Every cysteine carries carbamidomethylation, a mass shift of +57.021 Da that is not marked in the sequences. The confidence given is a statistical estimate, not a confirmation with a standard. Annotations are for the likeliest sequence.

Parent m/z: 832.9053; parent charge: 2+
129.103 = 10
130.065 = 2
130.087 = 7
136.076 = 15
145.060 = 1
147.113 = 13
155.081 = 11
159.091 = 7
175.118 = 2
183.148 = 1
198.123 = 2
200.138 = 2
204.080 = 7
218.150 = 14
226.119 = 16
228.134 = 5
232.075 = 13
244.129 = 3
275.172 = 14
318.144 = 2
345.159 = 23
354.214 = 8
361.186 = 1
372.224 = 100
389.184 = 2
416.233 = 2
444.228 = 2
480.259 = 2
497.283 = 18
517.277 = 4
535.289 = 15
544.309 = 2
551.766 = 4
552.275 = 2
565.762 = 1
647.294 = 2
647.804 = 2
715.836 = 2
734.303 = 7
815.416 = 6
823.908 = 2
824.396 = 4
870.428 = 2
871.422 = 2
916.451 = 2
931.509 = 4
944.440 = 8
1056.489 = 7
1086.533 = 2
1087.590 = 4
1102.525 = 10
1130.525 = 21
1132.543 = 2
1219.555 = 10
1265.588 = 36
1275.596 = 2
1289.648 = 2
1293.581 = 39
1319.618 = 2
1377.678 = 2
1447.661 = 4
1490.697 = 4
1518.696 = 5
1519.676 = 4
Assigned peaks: 129.103 y1-H2O; 130.087 y1-NH3; 136.076 immonium Y; 145.060 b2; 147.113 y1; 155.081 PG internal; 159.091 immonium W; 200.138 y2-H2O; 218.150 y2; 226.119 PGA internal; 275.172 y3; 318.144 YPG internal; 354.214 y4-H2O; 372.224 y4; 389.184 YPGA internal; 535.289 y5; 544.309 y9 2+; 565.762 b11 2+; 647.294 b12 2+; 734.303 b8; 823.908 p-H2O 2+; 824.396 p-NH3 2+; 916.451 a10; 931.509 y8; 944.440 b10; 1087.590 y9; 1102.525 a11; 1130.525 b11; 1265.588 a12; 1275.596 b12-H2O; 1289.648 y11; 1293.581 b12; 1447.661 b14; 1490.697 a15; 1518.696 b15
Best match: GSGSSSDRPLWYPGAK (almost certain)
PTMs: none
Formula: C73H109N21O24
Monoisotopic mass: 1663.7954 Da
Precursor mass error: +0.4 ppm
Share of listed intensity explained: 75%
Bonds covered: 10 of 15
Source protein: Chlorophyll a-b binding protein, chloroplastic (LOC100785180, I1J7A8)
Protein positions: 47-62
Neutral mass: 1663.796 Da
Residues whose order the peaks leave open: G1-S2, G3-S5, S6-D7, P9-L10

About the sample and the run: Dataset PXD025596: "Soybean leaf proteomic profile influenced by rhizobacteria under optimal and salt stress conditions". The sample derives from Glycine max. Experimental condition: material: leaf; setting: growth chamber, vermiculite; time: 28 days after planting. Digestion of the proteins employed trypsin. Instrument | Q Exactive HF.